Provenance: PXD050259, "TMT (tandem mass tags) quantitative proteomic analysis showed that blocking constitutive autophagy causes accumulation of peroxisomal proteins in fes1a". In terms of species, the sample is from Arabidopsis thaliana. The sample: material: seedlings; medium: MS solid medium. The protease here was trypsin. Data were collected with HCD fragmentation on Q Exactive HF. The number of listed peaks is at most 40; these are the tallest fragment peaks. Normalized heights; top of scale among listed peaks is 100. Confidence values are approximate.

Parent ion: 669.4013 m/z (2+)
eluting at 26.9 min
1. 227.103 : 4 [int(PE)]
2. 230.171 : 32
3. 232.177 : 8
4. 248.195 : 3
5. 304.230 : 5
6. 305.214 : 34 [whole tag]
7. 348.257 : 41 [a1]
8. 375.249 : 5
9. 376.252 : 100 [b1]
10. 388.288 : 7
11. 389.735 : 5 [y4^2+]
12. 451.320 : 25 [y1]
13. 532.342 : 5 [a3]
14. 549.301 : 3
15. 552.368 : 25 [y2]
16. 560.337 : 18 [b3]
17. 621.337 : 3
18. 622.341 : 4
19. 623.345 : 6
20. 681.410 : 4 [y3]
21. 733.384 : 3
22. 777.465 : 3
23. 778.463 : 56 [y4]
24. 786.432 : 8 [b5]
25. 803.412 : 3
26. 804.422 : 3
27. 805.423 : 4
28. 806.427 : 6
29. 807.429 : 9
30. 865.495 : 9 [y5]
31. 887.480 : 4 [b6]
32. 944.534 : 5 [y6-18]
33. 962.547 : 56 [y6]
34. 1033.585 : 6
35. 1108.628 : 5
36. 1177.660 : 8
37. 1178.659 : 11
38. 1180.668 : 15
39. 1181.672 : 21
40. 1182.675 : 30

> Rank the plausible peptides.
[TMTpro]-APSPETK[TMTpro]
Probability correct: 99%

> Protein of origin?
Regulator of Vps4 activity in the MVB pathway protein (ISTL1, F4HUX0), residues 192 to 198 (other genes whose proteins hold it: 4).

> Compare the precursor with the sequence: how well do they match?
With a calculated m/z of 669.3997, the error comes to +2.5 ppm.

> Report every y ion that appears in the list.
y1, y2, y3, y4, y5 and y6.

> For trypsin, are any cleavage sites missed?
No missed sites.